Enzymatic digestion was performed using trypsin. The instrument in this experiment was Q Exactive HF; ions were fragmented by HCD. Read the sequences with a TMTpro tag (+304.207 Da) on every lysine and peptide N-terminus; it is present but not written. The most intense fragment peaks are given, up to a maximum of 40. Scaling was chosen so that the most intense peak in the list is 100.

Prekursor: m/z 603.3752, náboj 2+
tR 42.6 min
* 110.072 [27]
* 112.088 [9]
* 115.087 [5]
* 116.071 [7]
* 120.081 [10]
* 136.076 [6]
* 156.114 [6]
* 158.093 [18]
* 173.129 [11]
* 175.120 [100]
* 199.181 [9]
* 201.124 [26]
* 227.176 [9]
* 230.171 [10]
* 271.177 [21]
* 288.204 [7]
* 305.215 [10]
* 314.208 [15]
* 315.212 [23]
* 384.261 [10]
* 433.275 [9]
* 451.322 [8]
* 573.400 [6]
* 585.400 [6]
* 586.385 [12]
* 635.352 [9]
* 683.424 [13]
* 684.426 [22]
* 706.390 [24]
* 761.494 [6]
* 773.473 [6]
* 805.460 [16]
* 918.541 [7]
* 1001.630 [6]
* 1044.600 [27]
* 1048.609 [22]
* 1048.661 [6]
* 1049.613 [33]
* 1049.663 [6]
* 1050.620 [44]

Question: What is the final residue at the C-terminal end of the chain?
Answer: R (arginine).

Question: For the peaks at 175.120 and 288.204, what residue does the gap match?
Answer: Observed 113.084, residue mass 113.084, matched to leucine or isoleucine (L/I).

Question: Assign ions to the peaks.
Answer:
112.088	imm R-NH3
158.093	y1-NH3
175.120	y1
271.177	y2-NH3
288.204	y2
305.215	intact tag
384.261	y3-NH3
433.275	b1
635.352	b3
706.390	b4
773.473	y7
805.460	b5
918.541	b6

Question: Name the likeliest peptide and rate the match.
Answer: QMAAVLLR - high

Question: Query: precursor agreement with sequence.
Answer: With a calculated m/z of 603.3716, the error comes to +6.0 ppm.

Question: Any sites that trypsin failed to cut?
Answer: None were missed.